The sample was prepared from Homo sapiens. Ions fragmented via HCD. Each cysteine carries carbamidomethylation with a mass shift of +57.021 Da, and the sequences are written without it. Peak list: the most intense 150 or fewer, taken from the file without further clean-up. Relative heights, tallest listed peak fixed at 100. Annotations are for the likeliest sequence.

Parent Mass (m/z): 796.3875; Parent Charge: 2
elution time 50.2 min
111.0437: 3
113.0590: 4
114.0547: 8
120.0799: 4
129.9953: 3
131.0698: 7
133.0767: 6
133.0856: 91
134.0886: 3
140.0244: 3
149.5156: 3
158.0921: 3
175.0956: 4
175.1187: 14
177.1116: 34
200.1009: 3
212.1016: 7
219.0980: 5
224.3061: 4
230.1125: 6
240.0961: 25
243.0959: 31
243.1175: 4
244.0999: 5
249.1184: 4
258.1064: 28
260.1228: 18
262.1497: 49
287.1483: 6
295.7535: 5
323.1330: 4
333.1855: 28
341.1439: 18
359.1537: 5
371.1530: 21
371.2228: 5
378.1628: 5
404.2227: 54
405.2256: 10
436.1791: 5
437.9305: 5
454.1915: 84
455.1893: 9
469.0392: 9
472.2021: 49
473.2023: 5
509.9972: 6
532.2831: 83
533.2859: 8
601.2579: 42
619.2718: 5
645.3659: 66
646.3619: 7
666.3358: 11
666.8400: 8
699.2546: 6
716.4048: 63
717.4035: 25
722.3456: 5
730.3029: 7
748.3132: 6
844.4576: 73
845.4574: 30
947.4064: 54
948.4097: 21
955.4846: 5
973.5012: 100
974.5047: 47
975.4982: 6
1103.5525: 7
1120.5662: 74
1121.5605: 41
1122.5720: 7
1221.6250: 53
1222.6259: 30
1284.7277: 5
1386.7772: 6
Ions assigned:
973.50 → y9
454.19 → b4-H2O
532.28 → y5
1120.57 → y10
844.46 → y8
645.37 → y6
716.40 → y7
404.22 → y4
947.41 → b8
1221.63 → y11
472.20 → b4
262.15 → y2
974.50 → y9 iso1
601.26 → b5-H2O
1121.56 → y10 iso1
243.10 → b2
845.46 → y8 iso1
1222.63 → y11 iso1
333.19 → y3
258.11 → int(EQ)
717.40 → y7 iso1
240.10 → int(EQ-H2O)
948.41 → b8 iso1
371.15 → b3
341.14 → int(EQT-H2O)
175.12 → y1
666.34 → y12-H2O^2+
405.23 → y4 iso1
533.29 → y5 iso1
666.84 → y12-H2O^2+ iso1
114.05 → b1
1122.57 → y10 iso2
1103.55 → y10-NH3
212.10 → int(QT-H2O)
730.30 → b6-H2O
748.31 → b6
230.11 → int(QT)
473.20 → b4 iso1
378.16 → int(TFE)
955.48 → y9-H2O
619.27 → b5
359.15 → int(EQT)
244.10 → b2 iso1
120.08 → immonium F
158.09 → y1-NH3
200.10 → int(QA)
Peptide call: (+42.01)-AEQTFEQAIQAASR - 0.99
PTMs: acetylation on the N-terminus | Molecular formula: C67H106N20O25 | Monoisotopic mass: 1590.7638 Da | Mass error: -2.1 ppm | Share of listed intensity explained: 82% | Protein: M-phase inducer phosphatase 2 (CDC25B, P30305) | Location: 124-137 | Observed mass: 1590.760 Da | Stretches of unproven order: none